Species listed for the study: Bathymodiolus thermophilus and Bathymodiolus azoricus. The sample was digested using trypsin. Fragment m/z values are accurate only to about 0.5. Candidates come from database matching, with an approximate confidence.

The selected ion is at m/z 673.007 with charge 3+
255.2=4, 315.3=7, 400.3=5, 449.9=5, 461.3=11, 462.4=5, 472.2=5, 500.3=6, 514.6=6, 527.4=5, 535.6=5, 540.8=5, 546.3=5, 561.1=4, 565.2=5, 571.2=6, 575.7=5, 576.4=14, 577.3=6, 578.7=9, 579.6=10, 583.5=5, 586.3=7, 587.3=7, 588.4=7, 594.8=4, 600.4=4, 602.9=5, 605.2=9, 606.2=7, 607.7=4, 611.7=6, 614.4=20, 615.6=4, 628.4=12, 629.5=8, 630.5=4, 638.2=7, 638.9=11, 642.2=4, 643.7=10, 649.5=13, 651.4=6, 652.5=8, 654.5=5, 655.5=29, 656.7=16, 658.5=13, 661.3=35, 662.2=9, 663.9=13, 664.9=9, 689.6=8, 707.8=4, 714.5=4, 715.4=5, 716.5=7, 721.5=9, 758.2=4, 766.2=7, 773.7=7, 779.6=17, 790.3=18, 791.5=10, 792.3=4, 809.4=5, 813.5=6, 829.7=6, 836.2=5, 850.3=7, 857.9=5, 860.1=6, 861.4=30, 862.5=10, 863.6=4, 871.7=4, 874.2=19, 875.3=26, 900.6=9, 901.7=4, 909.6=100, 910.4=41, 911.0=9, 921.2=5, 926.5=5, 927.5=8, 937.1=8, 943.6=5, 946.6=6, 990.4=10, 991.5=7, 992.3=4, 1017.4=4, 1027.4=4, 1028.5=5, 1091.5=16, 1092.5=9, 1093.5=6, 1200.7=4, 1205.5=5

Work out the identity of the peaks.
y17++ 909.6
y8+ 861.4
b12++ 614.4
y16++ 874.2
y7+ 790.3
y10+ 1091.5
y5+ 576.4
y18+++ 649.5
y4+ 461.3
y8+ 13C 862.5
y9+ 990.4
y7+ 13C 791.5
b14++ 721.5
b11++ 578.7
y17-H2O++ 900.6
y10+ 13C 1092.5
y12++ 652.5
y13++ 716.5
y9+ 13C 991.5
b6+ 586.3
y5+ 13C 577.3
b8+ 813.5
y15++ 809.4
b4+ 400.3
y11++ 602.9
y4+ 13C 462.4
y10++ 546.3
b9+ 926.5
b7+ 714.5

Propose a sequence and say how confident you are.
{"AKAEADKVITEADVDNAEK": 0.99}

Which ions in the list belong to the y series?
y4, y5, y7, y8, y9, y10, y11, y12, y13, y15, y16, y17 and y18.

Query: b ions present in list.
b4, b6, b7, b8, b9, b11, b12 and b14.